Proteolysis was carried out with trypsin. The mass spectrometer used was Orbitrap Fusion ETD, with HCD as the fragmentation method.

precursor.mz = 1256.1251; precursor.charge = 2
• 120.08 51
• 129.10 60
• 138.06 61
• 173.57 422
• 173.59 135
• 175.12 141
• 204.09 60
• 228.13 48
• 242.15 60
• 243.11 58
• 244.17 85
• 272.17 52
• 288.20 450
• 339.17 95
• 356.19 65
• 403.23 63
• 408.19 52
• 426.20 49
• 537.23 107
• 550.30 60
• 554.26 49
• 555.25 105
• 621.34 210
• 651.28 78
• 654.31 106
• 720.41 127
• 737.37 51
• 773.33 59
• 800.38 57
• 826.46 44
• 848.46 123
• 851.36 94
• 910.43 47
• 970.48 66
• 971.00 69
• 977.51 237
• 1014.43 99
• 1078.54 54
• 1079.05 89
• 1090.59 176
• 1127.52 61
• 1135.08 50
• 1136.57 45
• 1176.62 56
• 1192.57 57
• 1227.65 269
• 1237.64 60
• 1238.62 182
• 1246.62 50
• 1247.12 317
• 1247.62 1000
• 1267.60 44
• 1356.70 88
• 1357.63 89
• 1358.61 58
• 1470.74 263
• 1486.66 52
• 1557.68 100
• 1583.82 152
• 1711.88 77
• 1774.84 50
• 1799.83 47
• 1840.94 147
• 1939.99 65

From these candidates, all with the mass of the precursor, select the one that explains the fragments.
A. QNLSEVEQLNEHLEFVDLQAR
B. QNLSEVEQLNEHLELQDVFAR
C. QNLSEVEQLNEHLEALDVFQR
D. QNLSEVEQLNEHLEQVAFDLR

Answer: D

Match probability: 99%
Annotation:
  175.12 y1
  288.20 y2
  403.23 y3
  550.30 y4
  621.34 y5
  720.41 y6
  848.46 y7
  977.51 y8
  1090.59 y9
  1227.65 y10
  1356.70 y11
  1470.74 y12
  1583.82 y13
  1711.88 y14
  1840.94 y15
  1939.99 y16
  1078.54 y18(2+)
  1135.08 y19(2+)
  243.11 b2
  356.19 b3
  800.38 b7
  339.17 b3-NH3
  426.20 b4-NH3
  554.26 b5-H2O
  555.25 b5-NH3
  654.31 b6-NH3
  910.43 b8-H2O
  1774.84 b15-NH3
  1247.12 precursor-H2O(2+)
  1247.62 precursor-NH3(2+)
  228.13 internal-NL
  242.15 internal-QL
  120.08 imm(F)
  1079.05 y18(2+) iso1